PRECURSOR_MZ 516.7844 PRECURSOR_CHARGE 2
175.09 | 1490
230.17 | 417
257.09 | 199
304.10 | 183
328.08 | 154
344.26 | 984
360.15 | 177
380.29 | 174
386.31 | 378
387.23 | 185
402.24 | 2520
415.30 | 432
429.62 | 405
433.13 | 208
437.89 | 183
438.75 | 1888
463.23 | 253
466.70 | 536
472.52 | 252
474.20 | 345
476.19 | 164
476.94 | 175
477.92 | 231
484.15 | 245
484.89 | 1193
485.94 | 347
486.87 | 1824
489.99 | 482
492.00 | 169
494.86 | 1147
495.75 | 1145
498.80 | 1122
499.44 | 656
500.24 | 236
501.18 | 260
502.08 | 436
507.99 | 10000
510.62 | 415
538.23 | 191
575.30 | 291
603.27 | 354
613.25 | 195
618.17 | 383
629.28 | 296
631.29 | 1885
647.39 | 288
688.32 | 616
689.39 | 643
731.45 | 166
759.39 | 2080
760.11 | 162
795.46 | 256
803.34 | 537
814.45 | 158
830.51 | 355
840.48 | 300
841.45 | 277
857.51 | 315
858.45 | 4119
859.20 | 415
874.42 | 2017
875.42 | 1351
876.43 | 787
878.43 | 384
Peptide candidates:
1. [TMT6plex]-NASEGAVR - almost certain
Calculated mass: 1031.5563 Da | Backbone bonds with an ion: 6 of 7 | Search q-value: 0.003 | From protein: Trafficking protein particle complex subunit 8 (Trappc8, F1M9W9) | Location: 1226-1233 | Measured neutral mass: 1031.554 Da
Annotated peaks: 507.99 prec-H2O++, 858.45 b7, 402.24 y4, 759.39 b6, 631.29 b4, 175.09 y1, 344.26 b1, 689.39 y7, 688.32 b5, 415.30 b2, 474.20 a3, 840.48 b7-H2O

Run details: The specimen is from Rattus norvegicus. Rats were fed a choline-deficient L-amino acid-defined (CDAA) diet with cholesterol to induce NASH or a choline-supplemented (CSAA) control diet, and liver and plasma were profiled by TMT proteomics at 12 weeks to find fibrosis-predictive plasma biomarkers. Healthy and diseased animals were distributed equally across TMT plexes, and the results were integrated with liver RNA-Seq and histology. The sample: strain: Han Wistar (RjHan:WI); time: 12 weeks on diet; diet: CDAA and CSAA animals mixed in one TMT plex. The proteins were cleaved with trypsin. Instrument: Orbitrap Fusion Lumos (fragmentation by CID). MS2 resolution: low (0.5 m/z tolerance).